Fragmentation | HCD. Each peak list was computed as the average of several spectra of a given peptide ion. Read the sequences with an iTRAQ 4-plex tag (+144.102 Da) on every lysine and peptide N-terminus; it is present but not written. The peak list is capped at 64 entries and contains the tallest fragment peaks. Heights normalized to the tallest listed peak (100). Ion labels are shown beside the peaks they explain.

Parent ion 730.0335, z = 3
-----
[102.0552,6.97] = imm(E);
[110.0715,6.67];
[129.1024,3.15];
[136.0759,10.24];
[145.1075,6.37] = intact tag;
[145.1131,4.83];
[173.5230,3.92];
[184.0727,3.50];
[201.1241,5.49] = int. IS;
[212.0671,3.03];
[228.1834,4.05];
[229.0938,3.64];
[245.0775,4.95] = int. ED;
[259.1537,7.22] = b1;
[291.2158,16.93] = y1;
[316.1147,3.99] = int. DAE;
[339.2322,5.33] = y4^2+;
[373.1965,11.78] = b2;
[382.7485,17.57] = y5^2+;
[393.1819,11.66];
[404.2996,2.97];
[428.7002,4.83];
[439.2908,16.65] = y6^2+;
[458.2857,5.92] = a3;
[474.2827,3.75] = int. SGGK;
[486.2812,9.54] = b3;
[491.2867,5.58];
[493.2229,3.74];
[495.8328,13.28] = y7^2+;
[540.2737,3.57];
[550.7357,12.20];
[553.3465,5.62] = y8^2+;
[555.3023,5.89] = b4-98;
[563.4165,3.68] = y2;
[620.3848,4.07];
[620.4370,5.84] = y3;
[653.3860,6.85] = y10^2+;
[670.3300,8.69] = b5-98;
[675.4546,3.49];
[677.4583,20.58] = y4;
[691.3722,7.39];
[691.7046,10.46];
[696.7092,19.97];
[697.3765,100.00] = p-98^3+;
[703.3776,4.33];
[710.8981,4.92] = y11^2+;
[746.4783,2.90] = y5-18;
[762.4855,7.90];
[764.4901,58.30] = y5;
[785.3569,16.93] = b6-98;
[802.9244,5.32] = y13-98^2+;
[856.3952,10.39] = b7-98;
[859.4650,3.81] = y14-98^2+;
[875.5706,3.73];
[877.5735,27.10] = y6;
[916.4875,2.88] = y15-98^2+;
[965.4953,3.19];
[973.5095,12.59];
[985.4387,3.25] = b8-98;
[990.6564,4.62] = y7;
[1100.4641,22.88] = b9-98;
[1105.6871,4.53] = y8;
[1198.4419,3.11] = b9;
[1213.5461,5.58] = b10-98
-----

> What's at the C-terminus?
Lysine [K].

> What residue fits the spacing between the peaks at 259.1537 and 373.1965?
For a gap of 114.0428, the match is asparagine (N), with residue mass 114.0429.

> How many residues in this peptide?
The peptide is 16 residues long.

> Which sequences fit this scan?
NNIS[Phospho]DDAEDIISGGKK
Probability correct: 99%
Alternative assignments: none

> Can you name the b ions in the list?
b1, b2, b3 and b9.

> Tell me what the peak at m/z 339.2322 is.
Peak at m/z 339.2322, assigned y4^2+: the last 4 residues (GGKK), charge 2+.